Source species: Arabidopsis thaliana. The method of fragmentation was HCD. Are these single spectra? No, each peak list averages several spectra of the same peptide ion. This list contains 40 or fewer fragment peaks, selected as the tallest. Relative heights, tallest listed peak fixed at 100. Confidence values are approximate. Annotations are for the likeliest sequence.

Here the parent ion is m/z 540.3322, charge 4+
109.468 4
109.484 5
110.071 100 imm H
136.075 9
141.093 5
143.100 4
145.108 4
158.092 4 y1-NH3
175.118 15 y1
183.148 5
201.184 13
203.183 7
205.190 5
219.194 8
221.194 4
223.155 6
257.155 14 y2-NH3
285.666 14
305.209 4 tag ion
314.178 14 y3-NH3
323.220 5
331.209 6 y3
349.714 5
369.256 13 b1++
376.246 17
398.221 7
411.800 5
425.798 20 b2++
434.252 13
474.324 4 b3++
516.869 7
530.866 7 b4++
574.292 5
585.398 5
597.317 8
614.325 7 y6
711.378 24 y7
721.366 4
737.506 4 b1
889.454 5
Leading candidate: [iTRAQ8plex]-K[iTRAQ8plex]LPIHHIPGPEGVR [99%]
Chemical formula: C85[13C]14H164N28[15N]2O23 | Calculated mass: 2157.2996 Da | Matched intensity: 57% | Bonds covered: 8 of 13 | From protein: GDP-mannose 3,5-epimerase (At5g28840, Q93VR3) | Species: Arabidopsis thaliana | Order not shown by the fragments: H5-I7, G9-E11, G12-V13